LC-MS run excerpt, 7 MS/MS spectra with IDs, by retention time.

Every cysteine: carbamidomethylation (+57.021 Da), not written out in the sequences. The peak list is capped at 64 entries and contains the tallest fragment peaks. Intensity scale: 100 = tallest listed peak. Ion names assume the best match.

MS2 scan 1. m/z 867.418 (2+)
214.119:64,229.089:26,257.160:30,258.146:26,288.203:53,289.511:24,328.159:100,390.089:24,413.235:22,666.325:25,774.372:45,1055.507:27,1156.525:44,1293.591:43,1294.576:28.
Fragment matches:
774.37,y7
1055.51,y10
1156.53,y11
1293.59,y12
214.12,b2
328.16,b3
257.16,y2-H2O
258.15,y2-NH3
Suggested sequence: VNNIHTSGHGGQQEQK 0.90
Modifications: none
Calculated monoisotopic mass: 1732.8241 Da
Observed mass: 1732.821 Da
Residues whose order the peaks leave open: V1-N2, S7-H9, G10-K16

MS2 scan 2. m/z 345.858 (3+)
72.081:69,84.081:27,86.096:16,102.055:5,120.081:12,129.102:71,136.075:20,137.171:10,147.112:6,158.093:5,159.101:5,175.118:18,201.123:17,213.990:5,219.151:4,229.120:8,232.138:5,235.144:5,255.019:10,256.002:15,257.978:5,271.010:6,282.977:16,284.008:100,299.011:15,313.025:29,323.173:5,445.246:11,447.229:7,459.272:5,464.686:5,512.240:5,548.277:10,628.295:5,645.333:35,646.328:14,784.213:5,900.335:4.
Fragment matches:
175.12,y1
232.14,y2
447.23,y4
548.28,y5
645.33,y6
323.17,y6^2
158.09,y1-NH3
628.30,y6-NH3
235.14,a2
72.08,Imm-V
84.08,Imm-K-NH3
136.08,Imm-Y
Suggested sequence: VYKPTTNGR 0.99
Modifications: none
Calculated monoisotopic mass: 1034.5509 Da
Observed mass: 1034.552 Da
Residues whose order the peaks leave open: V1-K3, T6-N7

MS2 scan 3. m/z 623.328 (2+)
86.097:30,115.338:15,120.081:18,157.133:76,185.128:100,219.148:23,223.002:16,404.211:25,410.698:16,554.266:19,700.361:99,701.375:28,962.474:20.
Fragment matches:
404.21,y3
700.36,y6
962.47,y8
185.13,b2
157.13,a2
86.10,Imm-L/I
120.08,Imm-F
Suggested sequence: ALVFDPQAQEK 0.90
Modifications: none
Calculated monoisotopic mass: 1244.6401 Da
Observed mass: 1244.641 Da
Residues whose order the peaks leave open: A1-L2, F4-D5, P6-A8, Q9-K11

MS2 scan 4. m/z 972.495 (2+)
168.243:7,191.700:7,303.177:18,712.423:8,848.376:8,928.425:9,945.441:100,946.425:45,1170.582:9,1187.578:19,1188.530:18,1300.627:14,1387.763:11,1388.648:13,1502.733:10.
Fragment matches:
303.18,y2
945.44,y7
1187.58,y9
Suggested sequence: VGIATDSLNKPWTEEQR 0.90
Modifications: none
Calculated monoisotopic mass: 1942.9749 Da
Observed mass: 1942.975 Da
Residues whose order the peaks leave open: V1-L8, N9-K10, P11-E15, Q16-R17

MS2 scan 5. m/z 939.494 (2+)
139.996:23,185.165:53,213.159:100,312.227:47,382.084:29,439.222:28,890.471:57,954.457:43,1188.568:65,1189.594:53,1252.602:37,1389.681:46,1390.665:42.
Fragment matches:
439.22,y3
954.46,y8
1252.60,y11
213.16,b2
312.23,b3
890.47,y8-CH4SO
185.17,a2
Suggested sequence: VLVLNSPSNPTGM(+15.99)IYTR 0.90
Modifications: oxidation on M13
Calculated monoisotopic mass: 1876.9717 Da
Observed mass: 1876.973 Da
Residues whose order the peaks leave open: V1-L2, L4-S6, P7-N9, P10-I14, Y15-R17

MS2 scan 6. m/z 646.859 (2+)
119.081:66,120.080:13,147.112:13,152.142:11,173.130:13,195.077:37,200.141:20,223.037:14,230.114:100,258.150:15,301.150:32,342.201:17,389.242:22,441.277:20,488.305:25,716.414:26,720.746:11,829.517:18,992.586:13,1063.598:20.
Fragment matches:
147.11,y1
389.24,y3
488.31,y4
716.41,y6
829.52,y7
992.59,y8
1063.60,y9
230.11,b2
301.15,b3
258.15,y2-H2O
342.20,LLD internal
Suggested sequence: TQAYLLDVIEK 0.99
Modifications: none
Calculated monoisotopic mass: 1291.7024 Da
Observed mass: 1291.703 Da
Residues whose order the peaks leave open: T1-Q2, L6-D7, I9-E10

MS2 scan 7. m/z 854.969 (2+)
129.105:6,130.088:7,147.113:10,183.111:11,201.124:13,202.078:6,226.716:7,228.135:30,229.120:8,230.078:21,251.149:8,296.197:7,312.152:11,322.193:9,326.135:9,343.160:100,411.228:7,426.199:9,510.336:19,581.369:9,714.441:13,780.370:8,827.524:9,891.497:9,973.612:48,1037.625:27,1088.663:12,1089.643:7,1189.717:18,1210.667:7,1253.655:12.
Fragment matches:
147.11,y1
510.34,y4
581.37,y5
1037.63,y9
228.14,b2
343.16,b3
130.09,y1-NH3
326.14,b3-NH3
201.12,DL-CO internal
229.12,DL internal
230.08,ND internal
251.15,HL internal
Suggested sequence: INDLTDPVM(+15.99)LAHLLK 0.90
Modifications: oxidation on M9
Calculated monoisotopic mass: 1707.9229 Da
Observed mass: 1707.923 Da
Residues whose order the peaks leave open: I1-N2, L4-D6, P7-L10, H12-L14

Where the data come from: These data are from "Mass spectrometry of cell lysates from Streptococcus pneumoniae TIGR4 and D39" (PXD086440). Species listed for the study: Streptococcus pneumoniae TIGR4 and Streptococcus pneumoniae D39. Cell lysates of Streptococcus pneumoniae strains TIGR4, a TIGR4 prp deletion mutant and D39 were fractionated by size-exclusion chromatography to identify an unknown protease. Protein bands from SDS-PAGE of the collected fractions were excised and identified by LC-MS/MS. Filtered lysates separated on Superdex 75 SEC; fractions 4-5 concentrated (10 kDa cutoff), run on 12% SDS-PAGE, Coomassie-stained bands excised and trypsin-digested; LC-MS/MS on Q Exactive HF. The sample was digested using trypsin. The instrument in this experiment was Q Exactive HF.